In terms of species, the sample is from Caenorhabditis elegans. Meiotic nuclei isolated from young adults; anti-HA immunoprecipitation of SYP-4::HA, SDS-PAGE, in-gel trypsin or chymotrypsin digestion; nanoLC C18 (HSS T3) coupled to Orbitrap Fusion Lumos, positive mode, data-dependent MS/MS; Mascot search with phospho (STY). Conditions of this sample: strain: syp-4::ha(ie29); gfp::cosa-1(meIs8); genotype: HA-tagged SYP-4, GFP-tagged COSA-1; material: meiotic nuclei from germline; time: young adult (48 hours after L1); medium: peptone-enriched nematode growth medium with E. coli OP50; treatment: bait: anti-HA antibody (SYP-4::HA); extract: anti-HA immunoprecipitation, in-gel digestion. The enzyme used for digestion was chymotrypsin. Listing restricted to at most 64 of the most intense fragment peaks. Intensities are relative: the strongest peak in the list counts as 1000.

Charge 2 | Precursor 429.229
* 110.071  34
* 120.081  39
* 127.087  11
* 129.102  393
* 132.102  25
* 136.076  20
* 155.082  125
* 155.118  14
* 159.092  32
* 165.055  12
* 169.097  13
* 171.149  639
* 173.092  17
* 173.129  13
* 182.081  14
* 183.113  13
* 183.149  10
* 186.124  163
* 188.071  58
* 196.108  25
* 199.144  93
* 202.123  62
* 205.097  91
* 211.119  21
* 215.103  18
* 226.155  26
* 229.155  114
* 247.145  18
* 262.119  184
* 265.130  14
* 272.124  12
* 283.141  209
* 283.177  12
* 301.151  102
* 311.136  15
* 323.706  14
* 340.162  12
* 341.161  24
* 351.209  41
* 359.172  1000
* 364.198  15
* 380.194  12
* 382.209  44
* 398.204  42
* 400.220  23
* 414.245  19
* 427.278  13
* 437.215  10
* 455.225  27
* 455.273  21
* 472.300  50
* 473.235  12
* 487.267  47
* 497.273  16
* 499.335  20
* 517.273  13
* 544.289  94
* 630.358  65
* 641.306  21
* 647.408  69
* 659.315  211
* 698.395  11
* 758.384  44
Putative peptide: VVDGKPGW, near certain
Calculated mass: 856.4443 Da | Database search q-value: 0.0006 | Protein match: DUF3598 domain-containing protein (C05D2.8, O45136) | Protein positions: 407-414 | Observed mass: 856.443 Da | Residues whose order the peaks leave open: none
Fragment annotation:
m/z 205.097: y1
m/z 262.119: y2
m/z 359.172: y3
m/z 487.267: y4
m/z 544.289: y5
m/z 659.315: y6
m/z 758.384: y7
m/z 199.144: b2
m/z 341.161: y3-H2O
m/z 641.306: y6-H2O
m/z 171.149: a2
m/z 127.087: internal-PG-CO
m/z 155.082: internal-PG
m/z 186.124: internal-GK
m/z 215.103: internal-VD
m/z 226.155: internal-KP
m/z 272.124: internal-VDG
m/z 283.177: internal-GKP
m/z 301.151: internal-DGK
m/z 398.204: internal-DGKP
m/z 400.220: internal-VDGK
m/z 159.092: imm. W